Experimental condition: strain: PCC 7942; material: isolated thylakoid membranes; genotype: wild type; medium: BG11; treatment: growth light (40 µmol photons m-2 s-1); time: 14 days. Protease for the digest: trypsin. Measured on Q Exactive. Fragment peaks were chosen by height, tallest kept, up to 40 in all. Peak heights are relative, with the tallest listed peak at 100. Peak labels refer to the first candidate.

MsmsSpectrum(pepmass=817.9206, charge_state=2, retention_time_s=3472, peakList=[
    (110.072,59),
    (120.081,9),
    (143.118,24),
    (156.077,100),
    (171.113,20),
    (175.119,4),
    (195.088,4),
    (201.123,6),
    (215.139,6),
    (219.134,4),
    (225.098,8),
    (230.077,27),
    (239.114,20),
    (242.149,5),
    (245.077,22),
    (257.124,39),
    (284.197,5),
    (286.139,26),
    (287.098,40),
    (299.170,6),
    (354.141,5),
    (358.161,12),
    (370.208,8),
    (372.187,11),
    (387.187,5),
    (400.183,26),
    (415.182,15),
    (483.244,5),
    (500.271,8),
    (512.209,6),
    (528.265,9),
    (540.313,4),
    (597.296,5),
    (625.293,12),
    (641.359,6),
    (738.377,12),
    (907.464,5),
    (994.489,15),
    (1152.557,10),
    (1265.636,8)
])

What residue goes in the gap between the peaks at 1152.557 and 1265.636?
The two peaks differ by 113.079; this matches leucine or isoleucine (L/I), residue mass 113.084.

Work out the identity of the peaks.
110.072 → Imm-H
143.118 → a2
156.077 → y1
171.113 → b2
201.123 → internal IS
215.139 → internal IT
225.098 → internal SH
239.114 → y2-18
245.077 → internal DE
257.124 → y2
284.197 → internal GII
286.139 → b3
354.141 → internal SHE
358.161 → internal LDE
370.208 → y3
387.187 → a4
415.182 → b4
500.271 → a5
528.265 → b5
540.313 → y5
907.464 → y8
994.489 → b9
1152.557 → b11
1265.636 → b12

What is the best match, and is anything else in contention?
GLDELISHETGIITH
Estimated probability: 99%